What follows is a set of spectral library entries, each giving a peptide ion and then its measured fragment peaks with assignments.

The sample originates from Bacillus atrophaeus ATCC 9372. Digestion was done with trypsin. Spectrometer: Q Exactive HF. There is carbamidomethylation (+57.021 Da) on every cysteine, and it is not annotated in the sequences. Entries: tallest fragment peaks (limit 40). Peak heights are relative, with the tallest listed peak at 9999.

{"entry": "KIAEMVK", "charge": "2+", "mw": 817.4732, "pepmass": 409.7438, "mz": [70.066,72.081,72.838,76.040,84.045,84.081,86.097,101.060,102.055,104.053,119.086,129.102,130.086,147.112,183.150,187.071,197.165,236.967,246.181,276.998,279.894,296.964,297.905,303.036,303.462,314.170,315.882,315.935,317.036,332.127,350.689,354.625,373.882,377.227,384.230,391.895,396.717,401.732,577.302,690.394], "intensity": [3166,1227,545,1368,1918,9999,3632,626,1072,837,559,7123,1720,2368,961,2673,683,1003,645,549,685,1114,571,1250,543,846,624,947,523,986,527,582,1008,713,500,1813,626,583,1351,671], "annotation": ["","immonium V","","","immonium E-H2O","immonium K-NH3","immonium L/I","","immonium E","immonium M","","y1-H2O","y1-NH3","y1","","","","","y2","","","","","","","internal IAE","","","","internal AEM","","","","y3","","","","","y5","y6"]}
Assignment confidence: 99%

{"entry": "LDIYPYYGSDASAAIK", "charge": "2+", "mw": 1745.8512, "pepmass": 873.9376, "mz": [129.103,136.075,147.113,183.148,201.123,207.112,215.139,227.103,229.118,233.127,235.108,243.133,249.160,261.122,314.209,322.182,342.202,364.151,392.181,402.272,424.187,489.300,560.336,612.797,621.798,703.341,703.833,762.398,819.416,820.408,982.479,984.416,1096.489,1138.106,1145.535,1242.596,1245.611,1267.644,1405.658,1533.242], "intensity": [1111,2763,535,594,592,1120,914,641,2210,2546,788,934,685,2096,835,485,5039,557,969,478,940,663,972,570,1682,602,851,594,3330,1105,3669,759,877,668,2119,9999,596,514,696,484], "annotation": ["y1-H2O","immonium Y","y1","","a2","","","","b2","internal YP-CO","","","","internal YP","a3","","b3","","internal DIY","y4","internal YPY","y5","y6","y12-H2O 2+","y12 2+","y13 2+","","y8","y9","","y10","","","","y11","y12","","","y13",""]}
Assignment confidence: 99%

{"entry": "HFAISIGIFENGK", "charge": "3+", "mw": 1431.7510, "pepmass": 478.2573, "mz": [102.055,110.071,112.844,120.081,129.102,131.314,136.075,143.118,147.112,163.212,185.164,204.134,211.109,213.158,249.124,257.136,277.116,283.141,285.134,300.641,301.150,307.095,312.583,318.177,319.173,338.161,355.066,356.170,429.206,447.216,469.255,529.465,538.278,556.288,594.283,651.366,707.372,708.379,726.391,764.390], "intensity": [1036,2563,827,5585,2954,846,1219,3779,1507,923,2346,1523,879,1289,1359,1022,1409,1360,3640,824,2001,967,842,4467,2065,1787,955,2112,1065,2069,1914,900,5654,4585,9999,1003,1556,1977,2463,4072], "annotation": ["immonium E","immonium H","","immonium F","y1-H2O","","","","y1","","","y2","","","internal FE-CO","a2","internal FE","","b2","","y3-NH3","","","y3","","b3-H2O","","b3","y4-H2O","y4","b4","","b5-H2O","b5","y5","b6-H2O","y6","b7-H2O","b7","y7"]}
Assignment confidence: 99%

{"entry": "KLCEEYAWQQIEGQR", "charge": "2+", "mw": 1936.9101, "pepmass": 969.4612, "mz": [241.341,290.077,360.198,419.124,489.238,539.816,557.742,632.304,730.385,800.359,823.354,858.435,859.180,859.423,960.944,1044.509,1080.464,1115.547,1278.608,1407.656,1408.636,1696.709,1809.796], "intensity": [2221,2498,7879,2779,4311,2300,2328,2546,6271,2590,2603,6259,2569,2861,3461,9722,4055,9999,9831,5621,3176,6200,4271], "annotation": ["","internal CE","y3","","y4","","","","y6","","b6","y7","","","precursor-NH3 2+","y8","b8","y9","y10","y11","","y13","y14"]}
Assignment confidence: 99%